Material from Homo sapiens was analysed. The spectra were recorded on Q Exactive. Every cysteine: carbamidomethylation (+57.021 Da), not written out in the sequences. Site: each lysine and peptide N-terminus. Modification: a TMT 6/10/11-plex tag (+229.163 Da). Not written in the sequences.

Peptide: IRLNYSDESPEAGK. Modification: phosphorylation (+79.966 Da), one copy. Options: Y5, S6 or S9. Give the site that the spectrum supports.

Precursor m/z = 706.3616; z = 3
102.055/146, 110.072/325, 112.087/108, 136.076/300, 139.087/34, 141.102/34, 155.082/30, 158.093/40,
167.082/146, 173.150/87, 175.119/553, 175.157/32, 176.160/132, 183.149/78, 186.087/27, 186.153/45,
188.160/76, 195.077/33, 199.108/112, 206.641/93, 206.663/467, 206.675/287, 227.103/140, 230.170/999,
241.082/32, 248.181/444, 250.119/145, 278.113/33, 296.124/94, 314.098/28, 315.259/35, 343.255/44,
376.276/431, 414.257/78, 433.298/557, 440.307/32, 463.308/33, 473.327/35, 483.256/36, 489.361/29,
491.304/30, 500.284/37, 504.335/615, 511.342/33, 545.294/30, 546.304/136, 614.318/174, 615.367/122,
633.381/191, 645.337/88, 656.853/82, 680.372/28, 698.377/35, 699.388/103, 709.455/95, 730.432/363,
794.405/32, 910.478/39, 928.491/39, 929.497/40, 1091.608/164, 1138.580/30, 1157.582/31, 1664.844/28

The position is S9, as in IRLNYSDES(ph)PEAGK. The signal assigned to b7^2 at 546.304 and b7 at 1091.608 is compatible with S9 and not with S6. The modification must be on S9, not on Y5, to fit b7^2 at 546.304 and b7 at 1091.608.

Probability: 99%
Peak identities:
imm. E	102.06
imm. R-17	112.09
imm. Y	136.08
whole tag	230.17
a1	315.26
b1	343.26
y1	376.28
y2	433.30
y3	504.34
b7^2	546.30
y4-18	615.37
y4	633.38
b9-98^2	645.34
b4-17	709.46
y5	730.43
y7-98	928.49
y7-98 13C	929.50
b7	1091.61